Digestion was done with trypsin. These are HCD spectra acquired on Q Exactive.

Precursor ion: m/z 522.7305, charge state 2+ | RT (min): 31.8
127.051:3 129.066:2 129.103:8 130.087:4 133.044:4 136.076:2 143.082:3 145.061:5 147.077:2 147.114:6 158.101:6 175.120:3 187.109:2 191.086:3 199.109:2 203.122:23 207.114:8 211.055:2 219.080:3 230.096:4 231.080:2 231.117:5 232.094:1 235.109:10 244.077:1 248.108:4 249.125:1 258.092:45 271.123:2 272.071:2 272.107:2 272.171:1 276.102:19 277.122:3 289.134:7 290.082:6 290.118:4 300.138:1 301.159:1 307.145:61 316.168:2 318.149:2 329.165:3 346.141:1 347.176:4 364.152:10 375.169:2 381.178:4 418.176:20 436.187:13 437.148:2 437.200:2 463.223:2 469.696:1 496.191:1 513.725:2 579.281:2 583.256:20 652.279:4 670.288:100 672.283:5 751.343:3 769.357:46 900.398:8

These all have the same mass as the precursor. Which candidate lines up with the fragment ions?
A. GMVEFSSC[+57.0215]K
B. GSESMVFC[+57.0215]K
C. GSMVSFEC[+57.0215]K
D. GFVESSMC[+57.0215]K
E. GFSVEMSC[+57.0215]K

C fits best. Matched b and y ions: 2 for A, 4 for B, 10 for C, 2 for D and 2 for E.

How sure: very high
Peak labels: 670.288 y5 | 307.145 y2 | 769.357 y6 | 258.092 b3-H2O | 203.122 internal MV-CO | 418.176 y3-H2O | 583.256 y4 | 276.102 b3 | 436.187 y3 | 235.109 internal SF | 364.152 internal SFE | 207.114 internal SF-CO | 900.398 y7 | 129.103 y1-H2O | 289.134 y2-H2O | 147.114 y1 | 290.082 internal EC[+57.0215] | 231.117 internal MV | 145.061 b2 | 290.118 y2-NH3 | 347.176 a4 | 652.279 y5-H2O | 130.087 y1-NH3 | 133.044 imm C(cam) | 248.108 a3 | 191.086 internal SM-CO | 751.343 y6-H2O | 127.051 b2-H2O | 219.080 internal SM | 187.109 internal VS | 463.223 internal VSFE | 375.169 b4 | 437.148 internal FEC[+57.0215] | 513.725 precursor-H2O++ | 318.149 internal SMV | 272.071 internal EC[+57.0215]-H2O | 346.141 internal SFE-H2O | 300.138 internal SMV-H2O